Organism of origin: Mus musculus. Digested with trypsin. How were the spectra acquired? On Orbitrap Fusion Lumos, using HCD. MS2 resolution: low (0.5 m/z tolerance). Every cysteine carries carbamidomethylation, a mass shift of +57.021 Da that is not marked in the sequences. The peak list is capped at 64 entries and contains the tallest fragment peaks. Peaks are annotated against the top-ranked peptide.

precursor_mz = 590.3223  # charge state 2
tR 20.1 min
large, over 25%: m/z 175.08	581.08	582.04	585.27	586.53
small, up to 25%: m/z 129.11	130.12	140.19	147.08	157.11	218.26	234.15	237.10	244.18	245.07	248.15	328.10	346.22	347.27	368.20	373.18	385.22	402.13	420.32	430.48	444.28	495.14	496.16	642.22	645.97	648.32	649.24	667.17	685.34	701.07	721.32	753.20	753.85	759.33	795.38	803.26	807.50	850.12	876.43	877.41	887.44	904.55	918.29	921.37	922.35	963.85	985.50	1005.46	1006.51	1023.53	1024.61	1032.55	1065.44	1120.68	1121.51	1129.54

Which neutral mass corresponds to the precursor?
1178.630 Da. Working: subtract the proton mass 1.00728 from the m/z, then multiply by 2.

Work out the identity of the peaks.
129.11 = a1, 157.11 = y1-H2O, 175.08 = y1, 368.20 = y3-NH3, 373.18 = a3, 385.22 = y3, 496.16 = y4-NH3, 581.08 = precursor-H2O++, 642.22 = y5, 667.17 = b5, 795.38 = b6, 876.43 = y7, 877.41 = y7 isotope, 1005.46 = b8, 1023.53 = y8, 1024.61 = y8 isotope

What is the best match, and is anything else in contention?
{"RFPHEQPLR": "very high, 99%"}